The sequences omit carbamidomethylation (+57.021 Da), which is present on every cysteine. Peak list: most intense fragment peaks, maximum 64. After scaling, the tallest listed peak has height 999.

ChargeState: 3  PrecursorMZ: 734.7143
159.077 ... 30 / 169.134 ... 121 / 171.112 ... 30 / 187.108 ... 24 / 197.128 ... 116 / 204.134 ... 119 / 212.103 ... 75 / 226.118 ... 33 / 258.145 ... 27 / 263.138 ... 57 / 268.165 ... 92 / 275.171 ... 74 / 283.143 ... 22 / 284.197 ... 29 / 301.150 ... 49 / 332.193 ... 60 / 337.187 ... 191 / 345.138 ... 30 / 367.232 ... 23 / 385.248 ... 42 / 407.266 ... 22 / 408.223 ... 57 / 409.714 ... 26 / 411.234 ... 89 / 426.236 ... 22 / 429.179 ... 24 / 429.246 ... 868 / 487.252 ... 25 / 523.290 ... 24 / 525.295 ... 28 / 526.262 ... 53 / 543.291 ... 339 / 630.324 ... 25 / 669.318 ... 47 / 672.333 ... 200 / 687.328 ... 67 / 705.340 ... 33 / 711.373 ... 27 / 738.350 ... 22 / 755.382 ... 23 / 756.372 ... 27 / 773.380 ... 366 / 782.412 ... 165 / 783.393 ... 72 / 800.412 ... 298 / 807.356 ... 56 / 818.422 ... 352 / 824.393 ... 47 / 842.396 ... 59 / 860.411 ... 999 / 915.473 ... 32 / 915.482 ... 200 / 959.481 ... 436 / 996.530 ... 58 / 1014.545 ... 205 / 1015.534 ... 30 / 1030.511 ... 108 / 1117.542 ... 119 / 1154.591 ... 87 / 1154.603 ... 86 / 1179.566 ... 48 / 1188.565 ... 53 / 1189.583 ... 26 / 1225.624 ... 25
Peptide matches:
1. IGLTSSSTAPVASAVSTENPGAGK - 99%
Theoretical neutral mass: 2201.1176 Da; Precursor error: +1.6 ppm; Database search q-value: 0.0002; Residues whose order the peaks leave open: I1-G2, S5-A9, G23-K24
Peak assignments: 204.134 [y2]; 275.171 [y3]; 332.193 [y4]; 429.246 [y5]; 543.291 [y6]; 672.333 [y7]; 773.380 [y8]; 860.411 [y9]; 959.481 [y10]; 1030.511 [y11]; 1117.542 [y12]; 1188.565 [y13]; 171.112 [b2]; 284.197 [b3]; 385.248 [b4]; 818.422 [b9]; 915.482 [b10]; 1014.545 [b11]; 187.108 [y2-NH3]; 258.145 [y3-NH3]; 526.262 [y6-NH3]; 755.382 [y8-H2O]; 842.396 [y9-H2O]; 367.232 [b4-H2O]; 800.412 [b9-H2O]; 996.530 [b11-H2O]; 1154.603 [b13-H2O]; 1225.624 [b14-H2O]; 159.077 [int(AS)]; 169.134 [int(PV-CO)]; 197.128 [int(PV)]; 212.103 [int(NP)]; 226.118 [int(PGA)]; 268.165 [int(APV)]; 283.143 [int(PGAG)]; 345.138 [int(TEN)]; 426.236 [int(PVASA)]

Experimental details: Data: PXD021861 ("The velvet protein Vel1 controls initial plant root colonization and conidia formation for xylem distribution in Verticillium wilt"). In terms of species, the sample is from Verticillium dahliae JR2. Conditions of this sample: strain: JR2; material: mycelium; medium: potato dextrose medium; time: 72 h growth; extract: GFP-Trap affinity pull-down. Proteolysis was carried out with trypsin. Acquired on Q Exactive HF. Fragments with a clear isotope pattern were recalculated as singly charged ions.